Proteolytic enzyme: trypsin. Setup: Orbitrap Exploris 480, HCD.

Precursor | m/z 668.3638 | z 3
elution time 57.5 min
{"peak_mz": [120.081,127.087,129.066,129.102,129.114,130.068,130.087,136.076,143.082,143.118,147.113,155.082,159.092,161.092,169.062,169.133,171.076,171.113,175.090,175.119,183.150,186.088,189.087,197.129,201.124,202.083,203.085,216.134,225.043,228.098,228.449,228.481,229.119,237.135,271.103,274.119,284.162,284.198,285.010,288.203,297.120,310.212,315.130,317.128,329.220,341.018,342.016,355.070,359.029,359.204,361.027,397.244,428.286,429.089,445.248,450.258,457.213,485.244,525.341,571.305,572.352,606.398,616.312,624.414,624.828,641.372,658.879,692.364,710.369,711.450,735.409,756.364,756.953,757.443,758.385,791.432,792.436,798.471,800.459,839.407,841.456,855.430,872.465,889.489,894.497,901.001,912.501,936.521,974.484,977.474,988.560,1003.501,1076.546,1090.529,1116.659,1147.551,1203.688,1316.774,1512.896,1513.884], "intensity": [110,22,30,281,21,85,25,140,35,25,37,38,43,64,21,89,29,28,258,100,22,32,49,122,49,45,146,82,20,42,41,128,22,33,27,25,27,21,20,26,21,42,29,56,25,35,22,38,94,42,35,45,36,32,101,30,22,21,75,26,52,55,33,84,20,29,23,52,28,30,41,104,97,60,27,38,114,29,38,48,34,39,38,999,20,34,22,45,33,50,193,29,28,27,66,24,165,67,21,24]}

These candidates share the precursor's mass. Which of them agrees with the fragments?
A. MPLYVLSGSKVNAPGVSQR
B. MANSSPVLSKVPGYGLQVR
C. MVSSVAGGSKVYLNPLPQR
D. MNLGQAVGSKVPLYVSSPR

B
Matching the b and y ions to the spectrum gives 2 for A, 18 for B, 2 for C and 3 for D.

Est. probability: 0.99
Peak labels: y(1) 175.12; y(5) 572.35; y(6) 735.41; y(7) 792.44; y(8) 889.49; y(8)^2 445.25; y(9) 988.56; y(10) 1116.66; y(11) 1203.69; y(12) 1316.77; y(12)^2 658.88; y(14) 1512.90; y(14)^2 756.95; y(15)^2 800.46; y(17)^2 901.00; y(18)^2 936.52; b(2) 203.09; b(3) 317.13; y(8)-NH3 872.47; a(2) 175.09; int PG-CO 127.09; int GL-CO 143.12; int PG 155.08; int PV-CO 169.13; int GL 171.11; int AN 186.09; int PV 197.13; int LS 201.12; int NS 202.08; int SK 216.13; int SPV 284.16; int PVL 310.21; int LSK 329.22; int SPVL 397.24; int VLSK 428.29; int PVLSK 525.34; int PGYGLQ 616.31; imm(R) 129.11; imm(Y) 136.08